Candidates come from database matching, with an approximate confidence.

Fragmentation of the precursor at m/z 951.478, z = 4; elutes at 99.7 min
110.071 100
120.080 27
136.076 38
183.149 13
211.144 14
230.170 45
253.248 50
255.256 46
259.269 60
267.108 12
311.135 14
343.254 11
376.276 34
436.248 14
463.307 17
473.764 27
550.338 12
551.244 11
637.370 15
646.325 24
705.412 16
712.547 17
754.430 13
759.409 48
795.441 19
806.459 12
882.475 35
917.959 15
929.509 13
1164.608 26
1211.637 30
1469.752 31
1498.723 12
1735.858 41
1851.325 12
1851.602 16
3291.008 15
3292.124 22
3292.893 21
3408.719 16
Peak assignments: 376.276 y1 +K(+229.16), 463.307 y2 +S, 550.338 y3 +S, 637.370 y4 +S, 795.441 y6 +GT, 882.475 y7 +S, 1211.637 y10 +SEL, 343.254 b1 +(+229.16)-I, 705.412 b5, 806.459 b6 +T, 1164.608 b10, 1469.752 b13 +YAA, 1735.858 b15 +HE, 917.959 b16^2+ +V, 267.108 internal HE, 110.071 imm H, 120.080 imm F, 136.076 imm Y, 230.170 cleaved tag
Plausible peptides:
1. (+229.16)-IGFSATTGAEYAAHEVLSWSFHSELSGTSSSK(+229.16) [90%]
Modifications: a TMT 6/10/11-plex tag on the N-terminus and a TMT 6/10/11-plex tag on K32
Calculated mass: 3801.8892 Da
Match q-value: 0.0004
Observed mass: 3801.883 Da

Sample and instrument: Material from Lathyrus oleraceus subsp. oleraceus was analysed. The digest was prepared with trypsin. The spectra were recorded on Q Exactive.